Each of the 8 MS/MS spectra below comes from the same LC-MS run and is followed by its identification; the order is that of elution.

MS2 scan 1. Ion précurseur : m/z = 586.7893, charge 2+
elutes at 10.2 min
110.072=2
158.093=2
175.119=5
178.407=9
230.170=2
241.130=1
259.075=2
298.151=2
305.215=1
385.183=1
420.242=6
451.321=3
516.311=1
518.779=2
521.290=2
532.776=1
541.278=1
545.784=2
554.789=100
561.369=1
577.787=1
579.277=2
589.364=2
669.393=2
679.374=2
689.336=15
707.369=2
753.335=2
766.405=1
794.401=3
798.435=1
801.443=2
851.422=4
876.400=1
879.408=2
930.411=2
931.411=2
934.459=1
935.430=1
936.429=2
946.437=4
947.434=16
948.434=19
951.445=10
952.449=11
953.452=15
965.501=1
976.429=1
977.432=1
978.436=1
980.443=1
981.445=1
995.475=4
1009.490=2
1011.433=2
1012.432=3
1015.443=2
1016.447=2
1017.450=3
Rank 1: [TMTpro]-DTWSGM[Oxidation]R [90%]
What each peak is:
110.072=2 unassigned
158.093=2 y1-NH3
175.119=5 y1
178.407=9 unassigned
230.170=2 unassigned
241.130=1 unassigned
259.075=2 unassigned
298.151=2 unassigned
305.215=1 cleaved tag
385.183=1 unassigned
420.242=6 b1
451.321=3 unassigned
516.311=1 unassigned
518.779=2 unassigned
521.290=2 b2
532.776=1 unassigned
541.278=1 unassigned
545.784=2 unassigned
554.789=100 precursor-CH4SO²⁺
561.369=1 unassigned
577.787=1 precursor-H2O²⁺
579.277=2 unassigned
589.364=2 unassigned
669.393=2 unassigned
679.374=2 a3
689.336=15 y6-CH4SO
707.369=2 b3
753.335=2 y6
766.405=1 a4
794.401=3 b4
798.435=1 unassigned
801.443=2 unassigned
851.422=4 b5
876.400=1 unassigned
879.408=2 unassigned
930.411=2 unassigned
931.411=2 unassigned
934.459=1 b6-CH4SO
935.430=1 unassigned
936.429=2 unassigned
946.437=4 unassigned
947.434=16 unassigned
948.434=19 unassigned
951.445=10 unassigned
952.449=11 unassigned
953.452=15 unassigned
965.501=1 unassigned
976.429=1 unassigned
977.432=1 unassigned
978.436=1 unassigned
980.443=1 b6-H2O
981.445=1 b6-H2O isotope
995.475=4 unassigned
1009.490=2 unassigned
1011.433=2 unassigned
1012.432=3 unassigned
1015.443=2 unassigned
1016.447=2 unassigned
1017.450=3 unassigned

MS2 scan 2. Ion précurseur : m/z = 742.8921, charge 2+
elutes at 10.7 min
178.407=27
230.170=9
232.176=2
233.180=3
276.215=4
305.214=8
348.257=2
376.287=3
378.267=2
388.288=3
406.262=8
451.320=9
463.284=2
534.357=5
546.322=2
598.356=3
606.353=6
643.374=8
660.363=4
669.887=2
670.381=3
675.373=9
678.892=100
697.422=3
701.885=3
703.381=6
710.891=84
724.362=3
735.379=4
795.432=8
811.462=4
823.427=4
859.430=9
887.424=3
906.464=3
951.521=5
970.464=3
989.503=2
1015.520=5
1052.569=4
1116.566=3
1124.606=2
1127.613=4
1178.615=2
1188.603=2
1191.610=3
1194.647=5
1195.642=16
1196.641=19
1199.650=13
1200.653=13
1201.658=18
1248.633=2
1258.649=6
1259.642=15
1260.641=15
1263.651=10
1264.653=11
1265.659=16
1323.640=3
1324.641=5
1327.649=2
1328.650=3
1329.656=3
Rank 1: [TMTpro]-TGM[Oxidation]NYM[Oxidation]K[TMTpro] [90%]
What each peak is:
178.407=27 unassigned
230.170=9 unassigned
232.176=2 unassigned
233.180=3 unassigned
276.215=4 unassigned
305.214=8 cleaved tag
348.257=2 unassigned
376.287=3 unassigned
378.267=2 a1
388.288=3 unassigned
406.262=8 b1
451.320=9 y1
463.284=2 b2
534.357=5 y2-CH4SO
546.322=2 b3-CH4SO
598.356=3 y2
606.353=6 unassigned
643.374=8 unassigned
660.363=4 b4-CH4SO
669.887=2 unassigned
670.381=3 unassigned
675.373=9 unassigned
678.892=100 unassigned
697.422=3 y3-CH4SO
701.885=3 unassigned
703.381=6 unassigned
710.891=84 precursor-CH4SO²⁺
724.362=3 b4
735.379=4 unassigned
795.432=8 unassigned
811.462=4 y4-CH4SO
823.427=4 b5-CH4SO
859.430=9 a5
887.424=3 b5
906.464=3 unassigned
951.521=5 unassigned
970.464=3 b6-CH4SO
989.503=2 unassigned
1015.520=5 y6-CH4SO
1052.569=4 unassigned
1116.566=3 unassigned
1124.606=2 unassigned
1127.613=4 unassigned
1178.615=2 unassigned
1188.603=2 unassigned
1191.610=3 unassigned
1194.647=5 unassigned
1195.642=16 unassigned
1196.641=19 unassigned
1199.650=13 unassigned
1200.653=13 unassigned
1201.658=18 unassigned
1248.633=2 unassigned
1258.649=6 unassigned
1259.642=15 unassigned
1260.641=15 unassigned
1263.651=10 unassigned
1264.653=11 unassigned
1265.659=16 unassigned
1323.640=3 unassigned
1324.641=5 unassigned
1327.649=2 unassigned
1328.650=3 unassigned
1329.656=3 unassigned

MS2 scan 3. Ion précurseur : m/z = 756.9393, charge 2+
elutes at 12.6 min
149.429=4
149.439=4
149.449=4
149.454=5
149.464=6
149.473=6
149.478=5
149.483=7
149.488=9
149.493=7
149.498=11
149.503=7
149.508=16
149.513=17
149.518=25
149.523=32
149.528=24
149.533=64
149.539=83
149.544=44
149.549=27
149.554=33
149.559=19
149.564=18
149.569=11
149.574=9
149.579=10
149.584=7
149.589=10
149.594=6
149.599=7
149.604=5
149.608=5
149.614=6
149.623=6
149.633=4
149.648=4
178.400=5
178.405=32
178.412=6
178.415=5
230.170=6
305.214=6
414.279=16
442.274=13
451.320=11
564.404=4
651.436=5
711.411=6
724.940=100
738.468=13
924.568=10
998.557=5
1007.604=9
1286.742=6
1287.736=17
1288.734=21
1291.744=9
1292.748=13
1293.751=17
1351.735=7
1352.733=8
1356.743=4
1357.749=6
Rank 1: [TMTpro]-HM[Oxidation]SVSSIK[TMTpro] [90%]
What each peak is:
149.429=4 unassigned
149.439=4 unassigned
149.449=4 unassigned
149.454=5 unassigned
149.464=6 unassigned
149.473=6 unassigned
149.478=5 unassigned
149.483=7 unassigned
149.488=9 unassigned
149.493=7 unassigned
149.498=11 unassigned
149.503=7 unassigned
149.508=16 unassigned
149.513=17 unassigned
149.518=25 unassigned
149.523=32 unassigned
149.528=24 unassigned
149.533=64 unassigned
149.539=83 unassigned
149.544=44 unassigned
149.549=27 unassigned
149.554=33 unassigned
149.559=19 unassigned
149.564=18 unassigned
149.569=11 unassigned
149.574=9 unassigned
149.579=10 unassigned
149.584=7 unassigned
149.589=10 unassigned
149.594=6 unassigned
149.599=7 unassigned
149.604=5 unassigned
149.608=5 unassigned
149.614=6 unassigned
149.623=6 unassigned
149.633=4 unassigned
149.648=4 unassigned
178.400=5 unassigned
178.405=32 unassigned
178.412=6 unassigned
178.415=5 unassigned
230.170=6 unassigned
305.214=6 cleaved tag
414.279=16 a1
442.274=13 b1
451.320=11 y1
564.404=4 y2
651.436=5 y3
711.411=6 b4-CH4SO
724.940=100 precursor-CH4SO²⁺
738.468=13 y4
924.568=10 y6
998.557=5 b7-CH4SO
1007.604=9 y7-CH4SO
1286.742=6 unassigned
1287.736=17 unassigned
1288.734=21 unassigned
1291.744=9 unassigned
1292.748=13 unassigned
1293.751=17 unassigned
1351.735=7 unassigned
1352.733=8 unassigned
1356.743=4 unassigned
1357.749=6 unassigned

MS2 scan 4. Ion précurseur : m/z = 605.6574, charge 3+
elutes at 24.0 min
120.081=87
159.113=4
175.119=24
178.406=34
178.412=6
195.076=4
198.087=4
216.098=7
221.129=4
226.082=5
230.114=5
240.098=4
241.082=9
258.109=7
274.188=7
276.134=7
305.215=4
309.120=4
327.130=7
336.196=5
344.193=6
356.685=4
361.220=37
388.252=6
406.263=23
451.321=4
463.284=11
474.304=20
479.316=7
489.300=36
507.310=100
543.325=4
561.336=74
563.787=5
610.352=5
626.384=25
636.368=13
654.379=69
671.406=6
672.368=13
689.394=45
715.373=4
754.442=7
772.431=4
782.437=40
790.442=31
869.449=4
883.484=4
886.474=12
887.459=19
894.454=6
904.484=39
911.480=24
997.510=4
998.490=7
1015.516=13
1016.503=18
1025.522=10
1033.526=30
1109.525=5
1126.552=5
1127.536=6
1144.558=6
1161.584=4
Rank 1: [TMTpro]-TTFQENTQSISVR [99%]
What each peak is:
120.081=87 imm. F
159.113=4 unassigned
175.119=24 y1
178.406=34 unassigned
178.412=6 unassigned
195.076=4 unassigned
198.087=4 internal-NT-H2O
216.098=7 internal-NT
221.129=4 unassigned
226.082=5 unassigned
230.114=5 internal-TQ
240.098=4 internal-QE-H2O
241.082=9 unassigned
258.109=7 internal-QE
274.188=7 y2
276.134=7 internal-FQ
305.215=4 cleaved tag
309.120=4 unassigned
327.130=7 unassigned
336.196=5 y6-H2O²⁺
344.193=6 y3-NH3
356.685=4 unassigned
361.220=37 y3
388.252=6 unassigned
406.263=23 b1
451.321=4 unassigned
463.284=11 unassigned
474.304=20 y4
479.316=7 a2
489.300=36 b2-H2O
507.310=100 b2
543.325=4 y5-H2O
561.336=74 y5
563.787=5 unassigned
610.352=5 unassigned
626.384=25 a3
636.368=13 b3-H2O
654.379=69 b3
671.406=6 unassigned
672.368=13 y6-NH3
689.394=45 y6
715.373=4 unassigned
754.442=7 a4
772.431=4 y7-H2O
782.437=40 b4
790.442=31 y7
869.449=4 unassigned
883.484=4 a5
886.474=12 y8-H2O
887.459=19 y8-NH3
894.454=6 b5-NH3
904.484=39 y8
911.480=24 b5
997.510=4 unassigned
998.490=7 unassigned
1015.516=13 y9-H2O
1016.503=18 y9-NH3
1025.522=10 b6
1033.526=30 y9
1109.525=5 unassigned
1126.552=5 unassigned
1127.536=6 unassigned
1144.558=6 y10-NH3
1161.584=4 y10

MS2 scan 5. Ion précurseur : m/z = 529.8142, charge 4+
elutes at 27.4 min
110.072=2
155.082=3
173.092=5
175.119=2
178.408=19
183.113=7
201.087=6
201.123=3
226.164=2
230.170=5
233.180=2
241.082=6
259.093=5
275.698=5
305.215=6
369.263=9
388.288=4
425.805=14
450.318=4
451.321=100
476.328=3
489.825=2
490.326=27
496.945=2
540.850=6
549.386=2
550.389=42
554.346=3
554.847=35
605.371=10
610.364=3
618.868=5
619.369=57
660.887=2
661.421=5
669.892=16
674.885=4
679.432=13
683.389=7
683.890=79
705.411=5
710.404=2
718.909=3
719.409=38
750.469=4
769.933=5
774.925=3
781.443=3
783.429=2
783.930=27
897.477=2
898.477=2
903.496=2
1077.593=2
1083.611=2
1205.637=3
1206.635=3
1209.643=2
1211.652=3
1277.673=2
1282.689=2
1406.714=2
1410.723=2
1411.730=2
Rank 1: [TMTpro]-K[TMTpro]LEEEEAEVK[TMTpro] [99%]
What each peak is:
110.072=2 unassigned
155.082=3 unassigned
173.092=5 internal-EA-CO
175.119=2 unassigned
178.408=19 unassigned
183.113=7 unassigned
201.087=6 internal-EA
201.123=3 unassigned
226.164=2 y1²⁺
230.170=5 unassigned
233.180=2 unassigned
241.082=6 internal-EE-H2O
259.093=5 internal-EE
275.698=5 y2²⁺
305.215=6 cleaved tag
369.263=9 b1²⁺
388.288=4 unassigned
425.805=14 b2²⁺
450.318=4 unassigned
451.321=100 y1
476.328=3 unassigned
489.825=2 unassigned
490.326=27 b3²⁺
496.945=2 unassigned
540.850=6 unassigned
549.386=2 unassigned
550.389=42 y2
554.346=3 unassigned
554.847=35 b4²⁺
605.371=10 unassigned
610.364=3 b5-H2O²⁺
618.868=5 unassigned
619.369=57 b5²⁺
660.887=2 unassigned
661.421=5 y3-H2O
669.892=16 unassigned
674.885=4 b6-H2O²⁺
679.432=13 y3
683.389=7 unassigned
683.890=79 b6²⁺
705.411=5 unassigned
710.404=2 b7-H2O²⁺
718.909=3 unassigned
719.409=38 b7²⁺
750.469=4 y4
769.933=5 unassigned
774.925=3 b8-H2O²⁺
781.443=3 unassigned
783.429=2 unassigned
783.930=27 b8²⁺
897.477=2 unassigned
898.477=2 unassigned
903.496=2 unassigned
1077.593=2 unassigned
1083.611=2 unassigned
1205.637=3 unassigned
1206.635=3 unassigned
1209.643=2 unassigned
1211.652=3 unassigned
1277.673=2 unassigned
1282.689=2 unassigned
1406.714=2 unassigned
1410.723=2 unassigned
1411.730=2 unassigned

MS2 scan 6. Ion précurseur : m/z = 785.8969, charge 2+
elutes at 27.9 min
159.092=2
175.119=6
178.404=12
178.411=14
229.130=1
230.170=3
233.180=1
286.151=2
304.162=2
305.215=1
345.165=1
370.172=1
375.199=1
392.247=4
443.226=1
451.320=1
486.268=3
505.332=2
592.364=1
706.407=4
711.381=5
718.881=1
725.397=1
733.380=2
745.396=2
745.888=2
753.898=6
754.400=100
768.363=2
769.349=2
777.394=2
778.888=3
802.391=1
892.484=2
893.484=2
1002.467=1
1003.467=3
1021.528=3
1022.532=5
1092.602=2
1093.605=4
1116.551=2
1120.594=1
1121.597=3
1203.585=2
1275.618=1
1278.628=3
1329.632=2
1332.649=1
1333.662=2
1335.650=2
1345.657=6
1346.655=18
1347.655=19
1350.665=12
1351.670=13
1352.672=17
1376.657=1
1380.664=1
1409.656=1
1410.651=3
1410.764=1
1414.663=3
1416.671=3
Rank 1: [TMTpro]-SISNWEVM[Oxidation]ER [90%]
What each peak is:
159.092=2 imm. W
175.119=6 y1
178.404=12 unassigned
178.411=14 unassigned
229.130=1 unassigned
230.170=3 unassigned
233.180=1 unassigned
286.151=2 y2-H2O
304.162=2 y2
305.215=1 cleaved tag
345.165=1 unassigned
370.172=1 unassigned
375.199=1 unassigned
392.247=4 b1
443.226=1 unassigned
451.320=1 unassigned
486.268=3 y4-CH4SO
505.332=2 b2
592.364=1 b3
706.407=4 b4
711.381=5 unassigned
718.881=1 unassigned
725.397=1 unassigned
733.380=2 unassigned
745.396=2 unassigned
745.888=2 unassigned
753.898=6 precursor-CH4SO²⁺
754.400=100 unassigned
768.363=2 unassigned
769.349=2 unassigned
777.394=2 unassigned
778.888=3 unassigned
802.391=1 unassigned
892.484=2 b5
893.484=2 b5 isotope
1002.467=1 y8-CH4SO
1003.467=3 unassigned
1021.528=3 b6
1022.532=5 unassigned
1092.602=2 a7
1093.605=4 unassigned
1116.551=2 unassigned
1120.594=1 b7
1121.597=3 unassigned
1203.585=2 unassigned
1275.618=1 unassigned
1278.628=3 unassigned
1329.632=2 unassigned
1332.649=1 unassigned
1333.662=2 unassigned
1335.650=2 unassigned
1345.657=6 unassigned
1346.655=18 unassigned
1347.655=19 unassigned
1350.665=12 unassigned
1351.670=13 unassigned
1352.672=17 unassigned
1376.657=1 unassigned
1380.664=1 unassigned
1409.656=1 unassigned
1410.651=3 unassigned
1410.764=1 unassigned
1414.663=3 unassigned
1416.671=3 unassigned

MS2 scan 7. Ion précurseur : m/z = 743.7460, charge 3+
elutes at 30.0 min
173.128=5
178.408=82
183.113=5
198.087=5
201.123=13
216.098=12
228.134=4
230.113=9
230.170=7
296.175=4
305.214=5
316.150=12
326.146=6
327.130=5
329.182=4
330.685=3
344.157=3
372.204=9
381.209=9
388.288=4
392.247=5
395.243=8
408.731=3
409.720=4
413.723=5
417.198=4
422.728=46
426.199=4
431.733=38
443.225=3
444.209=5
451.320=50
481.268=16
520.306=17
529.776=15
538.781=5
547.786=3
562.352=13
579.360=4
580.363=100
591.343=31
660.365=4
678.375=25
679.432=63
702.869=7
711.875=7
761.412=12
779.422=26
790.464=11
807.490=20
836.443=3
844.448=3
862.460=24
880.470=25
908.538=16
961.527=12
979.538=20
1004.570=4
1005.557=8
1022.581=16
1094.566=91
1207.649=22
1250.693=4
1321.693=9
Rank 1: [TMTpro]-SQASTTVDINTQVEK[TMTpro] [99%]
What each peak is:
173.128=5 internal-TV-CO
178.408=82 unassigned
183.113=5 internal-TV-H2O
198.087=5 internal-NT-H2O
201.123=13 internal-TV
216.098=12 internal-NT
228.134=4 internal-IN
230.113=9 internal-TQ
230.170=7 unassigned
296.175=4 unassigned
305.214=5 cleaved tag
316.150=12 internal-TVD
326.146=6 internal-NTQ-H2O
327.130=5 unassigned
329.182=4 internal-INT
330.685=3 unassigned
344.157=3 internal-NTQ
372.204=9 unassigned
381.209=9 unassigned
388.288=4 unassigned
392.247=5 b1
395.243=8 y4-H2O²⁺
408.731=3 unassigned
409.720=4 unassigned
413.723=5 unassigned
417.198=4 internal-TTVD
422.728=46 unassigned
426.199=4 unassigned
431.733=38 unassigned
443.225=3 internal-NTQV
444.209=5 internal-DINT
451.320=50 y1
481.268=16 unassigned
520.306=17 b2
529.776=15 unassigned
538.781=5 unassigned
547.786=3 unassigned
562.352=13 y2-H2O
579.360=4 unassigned
580.363=100 y2
591.343=31 b3
660.365=4 b4-H2O
678.375=25 b4
679.432=63 y3
702.869=7 unassigned
711.875=7 unassigned
761.412=12 b5-H2O
779.422=26 b5
790.464=11 y4-NH3
807.490=20 y4
836.443=3 unassigned
844.448=3 unassigned
862.460=24 b6-H2O
880.470=25 b6
908.538=16 y5
961.527=12 b7-H2O
979.538=20 b7
1004.570=4 y6-H2O
1005.557=8 y6-NH3
1022.581=16 y6
1094.566=91 b8
1207.649=22 b9
1250.693=4 y8
1321.693=9 b10

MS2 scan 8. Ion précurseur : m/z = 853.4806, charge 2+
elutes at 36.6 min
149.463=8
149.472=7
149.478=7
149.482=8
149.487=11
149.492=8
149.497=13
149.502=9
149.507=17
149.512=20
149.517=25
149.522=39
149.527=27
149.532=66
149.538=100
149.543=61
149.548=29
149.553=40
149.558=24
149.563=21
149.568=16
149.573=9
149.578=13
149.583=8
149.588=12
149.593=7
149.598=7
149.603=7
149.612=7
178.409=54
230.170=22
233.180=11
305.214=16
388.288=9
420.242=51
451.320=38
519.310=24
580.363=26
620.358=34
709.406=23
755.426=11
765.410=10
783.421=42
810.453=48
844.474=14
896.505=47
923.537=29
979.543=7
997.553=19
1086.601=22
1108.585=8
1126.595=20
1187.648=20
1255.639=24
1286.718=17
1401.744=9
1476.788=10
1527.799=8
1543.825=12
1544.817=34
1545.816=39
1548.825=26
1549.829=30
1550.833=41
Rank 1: [TMTpro]-DVTYLTEEK[TMTpro] [99%]
What each peak is:
149.463=8 unassigned
149.472=7 unassigned
149.478=7 unassigned
149.482=8 unassigned
149.487=11 unassigned
149.492=8 unassigned
149.497=13 unassigned
149.502=9 unassigned
149.507=17 unassigned
149.512=20 unassigned
149.517=25 unassigned
149.522=39 unassigned
149.527=27 unassigned
149.532=66 unassigned
149.538=100 unassigned
149.543=61 unassigned
149.548=29 unassigned
149.553=40 unassigned
149.558=24 unassigned
149.563=21 unassigned
149.568=16 unassigned
149.573=9 unassigned
149.578=13 unassigned
149.583=8 unassigned
149.588=12 unassigned
149.593=7 unassigned
149.598=7 unassigned
149.603=7 unassigned
149.612=7 unassigned
178.409=54 unassigned
230.170=22 unassigned
233.180=11 unassigned
305.214=16 cleaved tag
388.288=9 unassigned
420.242=51 b1
451.320=38 y1
519.310=24 b2
580.363=26 y2
620.358=34 b3
709.406=23 y3
755.426=11 a4
765.410=10 b4-H2O
783.421=42 b4
810.453=48 y4
844.474=14 precursor-H2O²⁺
896.505=47 b5
923.537=29 y5
979.543=7 b6-H2O
997.553=19 b6
1086.601=22 y6
1108.585=8 b7-H2O
1126.595=20 b7
1187.648=20 y7
1255.639=24 b8
1286.718=17 y8
1401.744=9 unassigned
1476.788=10 unassigned
1527.799=8 unassigned
1543.825=12 unassigned
1544.817=34 unassigned
1545.816=39 unassigned
1548.825=26 unassigned
1549.829=30 unassigned
1550.833=41 unassigned

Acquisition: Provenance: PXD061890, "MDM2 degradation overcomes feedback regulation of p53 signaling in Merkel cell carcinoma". Organism(s): Homo sapiens. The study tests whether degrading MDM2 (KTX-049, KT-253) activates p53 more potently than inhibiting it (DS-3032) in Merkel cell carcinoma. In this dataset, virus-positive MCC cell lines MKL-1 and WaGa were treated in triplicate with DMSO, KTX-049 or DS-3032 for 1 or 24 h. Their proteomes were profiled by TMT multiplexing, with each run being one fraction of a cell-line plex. Protein cleavage by trypsin. The measurements used Orbitrap Fusion Lumos as the mass spectrometer and HCD for fragmentation.